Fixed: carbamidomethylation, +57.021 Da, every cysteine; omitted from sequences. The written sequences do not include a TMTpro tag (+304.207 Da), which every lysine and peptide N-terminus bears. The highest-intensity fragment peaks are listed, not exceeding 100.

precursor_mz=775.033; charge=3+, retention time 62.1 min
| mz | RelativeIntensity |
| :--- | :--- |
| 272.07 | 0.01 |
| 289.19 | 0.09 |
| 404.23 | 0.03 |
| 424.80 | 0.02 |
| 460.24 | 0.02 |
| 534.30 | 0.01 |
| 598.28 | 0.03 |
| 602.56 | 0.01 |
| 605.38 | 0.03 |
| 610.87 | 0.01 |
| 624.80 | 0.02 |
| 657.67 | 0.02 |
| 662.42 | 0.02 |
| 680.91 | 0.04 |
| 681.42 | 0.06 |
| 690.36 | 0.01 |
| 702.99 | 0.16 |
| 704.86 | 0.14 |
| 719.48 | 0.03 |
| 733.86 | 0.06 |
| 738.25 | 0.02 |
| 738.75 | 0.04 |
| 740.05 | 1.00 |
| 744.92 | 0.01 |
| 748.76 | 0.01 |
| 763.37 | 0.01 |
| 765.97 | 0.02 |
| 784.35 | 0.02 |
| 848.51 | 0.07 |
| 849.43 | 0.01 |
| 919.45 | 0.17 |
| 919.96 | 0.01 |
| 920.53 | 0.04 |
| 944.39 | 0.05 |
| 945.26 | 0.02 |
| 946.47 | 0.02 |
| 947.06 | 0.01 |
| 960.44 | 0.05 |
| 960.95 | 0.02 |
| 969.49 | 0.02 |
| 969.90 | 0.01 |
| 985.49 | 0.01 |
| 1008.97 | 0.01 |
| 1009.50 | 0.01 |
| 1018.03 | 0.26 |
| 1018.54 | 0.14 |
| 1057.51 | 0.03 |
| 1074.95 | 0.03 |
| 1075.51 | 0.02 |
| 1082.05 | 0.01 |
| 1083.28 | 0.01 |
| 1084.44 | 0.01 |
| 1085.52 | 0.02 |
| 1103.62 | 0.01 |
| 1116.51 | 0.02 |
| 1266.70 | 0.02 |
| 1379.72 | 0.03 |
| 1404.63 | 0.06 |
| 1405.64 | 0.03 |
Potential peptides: {"TAGAGGEAPSYICWGHN[+0.9840]NR": "near certain"}
Mods: deamidation on N17
Elemental formula: C93[13C]7H148N28[15N]2O32S
Share of listed intensity explained: 42%
Bonds covered: 12 of 18
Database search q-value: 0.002
Taxon: Streptomyces formicae
Observed mass: 2322.077 Da
Residues whose order the peaks leave open: T1-A4, P9-S10, C13-W14, G15-H16
Peaks accounted for:
ion	m/z
y2	289.19
y3	404.23
y5	598.28
b4	605.38
b11-H2O 2+	624.80
b5	662.42
b12-H2O 2+	681.42
y11 2+	702.99
b6	719.48
y12 2+	738.25
b7	848.51
b7 13C	849.43
b8	919.45
y7	944.39
y7 13C	945.26
b16 2+	960.44
b17 2+	1018.03
y8	1057.51
b18 2+	1074.95
b10	1103.62
b11	1266.70
b12	1379.72
y11	1404.63
y11 13C	1405.64

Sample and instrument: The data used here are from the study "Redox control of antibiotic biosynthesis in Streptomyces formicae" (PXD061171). Source organism: Streptomyces formicae. Sample details: material: whole-cell biomass; medium: SFM agar; time: 5 days growth. Proteins were subjected to digestion with trypsin. Mass spectrometer Orbitrap Eclipse, fragmentation CID. MS2 resolution: low (0.5 m/z tolerance).